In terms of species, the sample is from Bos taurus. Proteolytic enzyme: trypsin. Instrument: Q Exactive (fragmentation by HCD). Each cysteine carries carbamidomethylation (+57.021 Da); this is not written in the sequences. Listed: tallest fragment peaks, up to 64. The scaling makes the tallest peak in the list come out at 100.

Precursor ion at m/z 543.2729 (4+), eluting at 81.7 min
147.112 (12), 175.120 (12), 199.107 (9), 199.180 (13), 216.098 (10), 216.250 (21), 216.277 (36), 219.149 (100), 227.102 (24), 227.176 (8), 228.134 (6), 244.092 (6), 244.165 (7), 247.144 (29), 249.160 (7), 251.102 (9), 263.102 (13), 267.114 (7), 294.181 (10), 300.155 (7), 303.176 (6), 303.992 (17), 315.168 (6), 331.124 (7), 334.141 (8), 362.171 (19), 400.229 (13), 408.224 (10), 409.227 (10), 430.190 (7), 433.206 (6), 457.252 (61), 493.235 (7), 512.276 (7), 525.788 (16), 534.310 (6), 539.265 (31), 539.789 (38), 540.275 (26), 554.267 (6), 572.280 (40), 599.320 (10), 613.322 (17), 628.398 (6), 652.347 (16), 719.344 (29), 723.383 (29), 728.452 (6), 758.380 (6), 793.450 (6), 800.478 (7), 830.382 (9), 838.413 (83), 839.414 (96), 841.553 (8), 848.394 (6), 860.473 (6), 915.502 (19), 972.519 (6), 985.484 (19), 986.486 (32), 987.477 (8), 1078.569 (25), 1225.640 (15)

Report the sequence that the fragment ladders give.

The precursor has m/z 543.2729 and charge 4+, which gives a neutral mass of 2169.062 Da.

y series, reading in from the C-terminus, initial value water plus a proton (19.018):
y1 175.120: +156.102 = R
y2 303.176: +128.056 = Q
y3 400.229: +97.053 = P
y4 457.252: +57.023 = G
y5 572.280: +115.028 = D
y6 719.344: +147.064 = F
y7 848.394: +129.050 = E
Gap between the last y ion and the whole peptide (MH+): 1321.68 = a stretch that the mass alone does not identify

b ladder, read from the N-terminal end, beginning with a proton (1.007):
b2 227.176: +226.169 = a mass that would fit L/I + L/I
b? 800.478: +573.302 = a stretch that the mass alone does not identify
b? 915.502: +115.024 = D
b? 1078.569: +163.067 = Y
b? 1225.640: +147.071 = F

Joining the ladders at b 1225.640 and y 848.394: 97.04 = P

The steps fix (226.169 Da)(573.302 Da)DYFPEFDGPQR, where a mass stands for residues that they leave open.

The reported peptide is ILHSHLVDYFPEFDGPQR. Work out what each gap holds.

IL weighs 226.168, for the gap of 226.169.
HSHLV weighs 573.302, for the gap of 573.302.
Total: 2169.064 Da calculated, 2169.062 Da from the precursor.

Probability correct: 99%
Assigned peaks: y1 (175.120), a2 (199.180), b2 (227.176), y2 (303.176), y3 (400.229), y4 (457.252), b9++ (539.789), y5-H2O (554.267), y5 (572.280), b10++ (613.322), y6 (719.344), b7 (800.478), y7-H2O (830.382), y7 (848.394), b8 (915.502), b9 (1078.569), b10 (1225.640)
Probable second peptide in the scan: VFDAIMNFK [z=2] - y1 (147.112), b2 (247.144), y2 (294.181), b3 (362.171), y3 (408.224), b4 (433.206), y4 (539.265), y5 (652.347), y6 (723.383), y7 (838.413), y8 (985.484)